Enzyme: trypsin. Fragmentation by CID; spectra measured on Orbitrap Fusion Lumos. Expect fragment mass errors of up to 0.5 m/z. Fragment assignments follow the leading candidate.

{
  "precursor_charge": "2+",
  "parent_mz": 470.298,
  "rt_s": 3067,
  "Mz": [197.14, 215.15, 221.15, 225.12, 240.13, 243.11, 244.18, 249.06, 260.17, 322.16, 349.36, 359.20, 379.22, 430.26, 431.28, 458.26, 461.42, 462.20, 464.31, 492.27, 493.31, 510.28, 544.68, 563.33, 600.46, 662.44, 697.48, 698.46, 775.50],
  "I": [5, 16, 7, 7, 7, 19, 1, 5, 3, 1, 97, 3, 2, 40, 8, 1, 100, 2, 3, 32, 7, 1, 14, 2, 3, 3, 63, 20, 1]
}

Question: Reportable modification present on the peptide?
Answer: No, none.

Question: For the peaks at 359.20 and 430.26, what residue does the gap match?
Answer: Here the gap is 71.06, a match for alanine (A) with its residue mass of 71.04.

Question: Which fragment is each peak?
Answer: y2 +LK (260.17), y3 +V (359.20), y4 +A (430.26), y6 +GI (600.46), y7 +P (697.48), y7++ (349.36), b2 +EL (243.11), b5 +PGI (510.28), b2-H2O (225.12), b3-H2O (322.16), b4-H2O (379.22), b5-H2O (492.27), b6-H2O (563.33), b7-H2O (662.44), b8-H2O (775.50), a2 (215.15), prec-H2O++ (461.42), y4 isotope (431.28), b5-H2O isotope (493.31), y7 isotope (698.46)

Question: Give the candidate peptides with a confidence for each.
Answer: {"ELPGIAVLK": "high, 99%"}

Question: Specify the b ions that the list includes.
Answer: b2 and b5.